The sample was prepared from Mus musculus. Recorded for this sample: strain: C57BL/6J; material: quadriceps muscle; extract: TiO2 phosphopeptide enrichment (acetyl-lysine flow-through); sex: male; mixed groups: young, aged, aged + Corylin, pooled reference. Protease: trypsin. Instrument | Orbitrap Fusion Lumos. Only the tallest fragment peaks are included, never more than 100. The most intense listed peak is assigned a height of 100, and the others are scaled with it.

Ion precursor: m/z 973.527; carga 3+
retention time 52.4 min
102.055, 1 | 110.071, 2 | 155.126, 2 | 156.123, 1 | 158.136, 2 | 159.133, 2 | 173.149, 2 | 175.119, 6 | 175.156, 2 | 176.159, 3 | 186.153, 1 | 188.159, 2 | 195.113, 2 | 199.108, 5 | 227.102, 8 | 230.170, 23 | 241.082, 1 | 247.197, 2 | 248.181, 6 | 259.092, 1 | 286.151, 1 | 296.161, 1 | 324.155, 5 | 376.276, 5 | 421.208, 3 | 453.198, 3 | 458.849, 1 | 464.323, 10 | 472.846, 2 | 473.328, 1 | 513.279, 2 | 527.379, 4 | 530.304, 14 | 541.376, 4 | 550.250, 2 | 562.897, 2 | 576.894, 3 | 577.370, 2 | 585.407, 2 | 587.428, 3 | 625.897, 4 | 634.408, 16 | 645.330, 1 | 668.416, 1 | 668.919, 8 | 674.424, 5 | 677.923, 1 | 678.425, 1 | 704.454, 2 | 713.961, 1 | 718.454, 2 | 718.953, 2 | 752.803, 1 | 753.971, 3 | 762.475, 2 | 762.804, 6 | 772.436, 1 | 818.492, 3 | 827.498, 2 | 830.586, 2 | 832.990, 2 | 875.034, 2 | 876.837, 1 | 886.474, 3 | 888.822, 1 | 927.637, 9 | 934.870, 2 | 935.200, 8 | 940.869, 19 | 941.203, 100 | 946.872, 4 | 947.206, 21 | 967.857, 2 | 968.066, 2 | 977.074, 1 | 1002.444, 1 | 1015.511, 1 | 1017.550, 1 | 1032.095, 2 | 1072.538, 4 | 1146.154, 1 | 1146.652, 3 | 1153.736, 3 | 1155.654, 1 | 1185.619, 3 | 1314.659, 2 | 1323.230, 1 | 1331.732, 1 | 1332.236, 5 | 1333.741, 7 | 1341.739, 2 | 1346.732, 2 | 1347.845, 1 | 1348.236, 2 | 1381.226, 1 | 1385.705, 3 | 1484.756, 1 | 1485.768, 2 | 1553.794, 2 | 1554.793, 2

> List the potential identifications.
(tmt)-K(tmt)K(tmt)HADS(ph)VAELGEQIDNLQR - 99%

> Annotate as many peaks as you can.
175.119	y1
530.304	y4
645.330	y5
886.474	y7
1015.511	y8
1072.538	y9
1185.619	y10
1314.659	y11
1385.705	y12
587.428	b1
472.846	b2++
541.376	b3++
576.894	b4++
634.408	b5++
286.151	y2-NH3
513.279	y4-NH3
1553.794	y14-H3PO4
625.897	b5-NH3++
668.919	b6-H3PO4++
718.454	b7-H3PO4++
753.971	b8-H3PO4++
818.492	b9-H3PO4++
875.034	b10-H3PO4++
968.066	b12-H3PO4++
1032.095	b13-H3PO4++
1146.154	b15-H3PO4++
940.869	precursor-H3PO4+++
967.857	precursor-NH3+++
102.055	immonium E
110.071	immonium H
230.170	tag ion
718.953	b7-H3PO4++ isotope
1146.652	b15-H3PO4++ isotope
1554.793	y14-H3PO4 isotope